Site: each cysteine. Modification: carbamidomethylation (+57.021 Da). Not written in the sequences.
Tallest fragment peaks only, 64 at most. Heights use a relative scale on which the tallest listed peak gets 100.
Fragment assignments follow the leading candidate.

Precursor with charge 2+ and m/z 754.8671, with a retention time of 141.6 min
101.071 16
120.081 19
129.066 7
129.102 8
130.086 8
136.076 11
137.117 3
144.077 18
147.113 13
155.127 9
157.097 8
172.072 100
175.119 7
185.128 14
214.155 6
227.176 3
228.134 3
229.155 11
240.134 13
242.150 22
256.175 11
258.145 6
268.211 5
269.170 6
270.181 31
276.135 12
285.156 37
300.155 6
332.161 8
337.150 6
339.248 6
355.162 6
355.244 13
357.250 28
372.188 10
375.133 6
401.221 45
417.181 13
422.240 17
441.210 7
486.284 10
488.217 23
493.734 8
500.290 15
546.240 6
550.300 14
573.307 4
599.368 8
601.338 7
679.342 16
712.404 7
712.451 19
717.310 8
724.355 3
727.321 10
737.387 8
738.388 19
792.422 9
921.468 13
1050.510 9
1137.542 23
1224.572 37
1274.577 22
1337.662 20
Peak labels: y1 +K 147.113, y3 +FQ 422.240, y4 +Q 550.300, y5 +E 679.342, y6 +L 792.422, y7 +E 921.468, y8 +E 1050.510, y9 +S 1137.542, y10 +S 1224.572, y11 +L 1337.662, b1 +[+43.0058]-Q 172.072, b2 +L 285.156, b3 +S 372.188, b6 +SEE 717.310, y1-H2O 129.102, y1-NH3 130.086, y2-NH3 258.145, b3-NH3 355.162, b4-H2O 441.210, a1 144.077, QF internal 276.135, Q immonium 101.071, F immonium 120.081
Possible identities: {"[+43.0058]-QLSSEELEQFQK": "confident"}
Mods: carbamylation on the N-terminus
Elemental formula: C64H101N17O25
Calculated monoisotopic mass: 1507.7155 Da
Precursor error: +2.8 ppm
From protein: Isoleucine--tRNA ligase, cytoplasmic (IARS1, P41252)
Taxon: Homo sapiens

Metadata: The sample is from Homo sapiens. Experimental condition: material: cells; strain: 143B.TK- and its rho0 derivative (mixed); method: SILAC labelling, Q Exactive; silac mix: rho0 cells versus parental 143B.TK- cells. Protease: trypsin. Which fragmentation method? HCD.